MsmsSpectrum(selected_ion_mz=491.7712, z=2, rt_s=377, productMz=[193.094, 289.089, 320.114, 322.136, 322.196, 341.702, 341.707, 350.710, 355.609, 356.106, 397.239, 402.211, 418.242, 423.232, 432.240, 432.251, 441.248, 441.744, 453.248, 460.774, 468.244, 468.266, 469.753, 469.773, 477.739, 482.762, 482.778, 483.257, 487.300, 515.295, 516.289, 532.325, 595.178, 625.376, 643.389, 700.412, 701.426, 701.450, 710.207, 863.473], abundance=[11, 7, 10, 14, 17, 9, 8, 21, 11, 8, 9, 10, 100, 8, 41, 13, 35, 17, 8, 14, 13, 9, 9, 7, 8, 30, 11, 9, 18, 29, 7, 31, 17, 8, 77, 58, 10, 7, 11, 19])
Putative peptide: TGRSIKGYT
Reliability: 99%
Modifications: none
Chemical formula: C42H71N13O14
Mass error: +3.6 ppm
Intensity explained: 56%
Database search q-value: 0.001
Protein: Creatine kinase M-type (Ckm, P07310)
Position in protein: 133-141
Measured neutral mass: 981.528 Da
Peak identities: 193.094 [b(4)-NH3++]; 322.136 [y(3)-H2O+]; 322.196 [b(6)++]; 341.702 [b(7)-H2O++]; 350.710 [b(7)++]; 402.211 [b(4)+]; 423.232 [b(8)-H2O++]; 432.240 [b(8)++]; 441.248 [y(8)++]; 468.244 [y(4)+]; 482.762 [p-H2O++]; 483.257 [p-NH3++]; 487.300 [a(5)+]; 515.295 [b(5)+]; 625.376 [b(6)-H2O+]; 643.389 [b(6)+]; 700.412 [b(7)+]; 863.473 [b(8)+]

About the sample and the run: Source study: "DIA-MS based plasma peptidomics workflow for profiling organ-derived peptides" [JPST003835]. In terms of species, the sample is from Mus musculus. Conditions of this sample: material: muscle; extract: endogenous peptide extract. The analysis was done without digesting the sample with a protease. The data come from timsTOF HT.